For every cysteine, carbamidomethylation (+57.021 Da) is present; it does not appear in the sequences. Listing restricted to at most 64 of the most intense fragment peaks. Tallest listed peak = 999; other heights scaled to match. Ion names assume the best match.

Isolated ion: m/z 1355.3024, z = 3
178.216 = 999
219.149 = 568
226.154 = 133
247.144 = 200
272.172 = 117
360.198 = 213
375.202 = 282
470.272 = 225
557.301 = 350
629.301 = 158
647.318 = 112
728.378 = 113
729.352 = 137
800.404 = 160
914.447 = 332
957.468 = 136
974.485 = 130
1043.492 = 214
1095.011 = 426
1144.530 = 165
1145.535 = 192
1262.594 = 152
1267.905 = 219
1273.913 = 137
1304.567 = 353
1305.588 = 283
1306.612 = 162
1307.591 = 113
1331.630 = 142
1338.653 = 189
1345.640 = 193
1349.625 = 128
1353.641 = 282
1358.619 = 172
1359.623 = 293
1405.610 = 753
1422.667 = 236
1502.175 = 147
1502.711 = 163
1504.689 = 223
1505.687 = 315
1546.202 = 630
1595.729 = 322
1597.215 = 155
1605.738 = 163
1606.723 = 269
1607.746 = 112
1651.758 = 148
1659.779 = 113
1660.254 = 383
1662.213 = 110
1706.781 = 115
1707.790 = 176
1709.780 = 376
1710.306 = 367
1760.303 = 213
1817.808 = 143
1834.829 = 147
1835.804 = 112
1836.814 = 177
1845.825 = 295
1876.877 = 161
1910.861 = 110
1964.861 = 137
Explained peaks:
- y2, 272.172
- y4, 470.272
- y5, 557.301
- y7, 800.404
- y8, 914.447
- y9, 1043.492
- y10, 1144.530
- y11, 1304.567
- y12, 1405.610
- y13, 1504.689
- y14, 1605.738
- y15, 1706.781
- y16, 1834.829
- y19^2+, 1095.011
- y24^2+, 1353.641
- y26^2+, 1502.175
- y29^2+, 1659.779
- b2, 247.144
- b3, 375.202
- b6, 647.318
- b9, 974.485
- b12, 1358.619
- y16-NH3, 1817.808
- y33-NH3^2+, 1836.814
- b6-H2O, 629.301
- b7-H2O, 728.378
- b7-NH3, 729.352
- b9-NH3, 957.468
- b27-NH3^2+, 1502.711
- a2, 219.149
- prec-NH3^3+, 1349.625
- internal PK, 226.154
- y10 isotope, 1145.535
- y13 isotope, 1505.687
- y15 isotope, 1707.790
Leading candidate: FVQGNTVEVSCHPGYSLPKEQTTVTCTENGWSPTPR
How sure: 99%
Not ruled out: none found
Modified residues: only the fixed ones
Elemental formula: C175H267N49O59S2
Theoretical neutral mass: 4062.8840 Da
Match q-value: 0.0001
Observed mass: 4062.885 Da

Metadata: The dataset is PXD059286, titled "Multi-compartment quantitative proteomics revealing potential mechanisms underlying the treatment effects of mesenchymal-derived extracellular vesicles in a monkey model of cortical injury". Source species: Macaca mulatta. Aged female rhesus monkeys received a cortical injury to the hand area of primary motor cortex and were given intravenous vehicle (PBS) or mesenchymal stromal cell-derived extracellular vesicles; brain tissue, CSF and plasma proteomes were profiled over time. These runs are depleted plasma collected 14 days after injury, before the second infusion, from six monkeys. Conditions of this sample: material: depleted plasma; health: cortical injury of primary motor cortex; time: 14 days after injury (before second infusion). Digestion protease: trypsin. Fragment spectra were generated by HCD and measured on Orbitrap Fusion Lumos.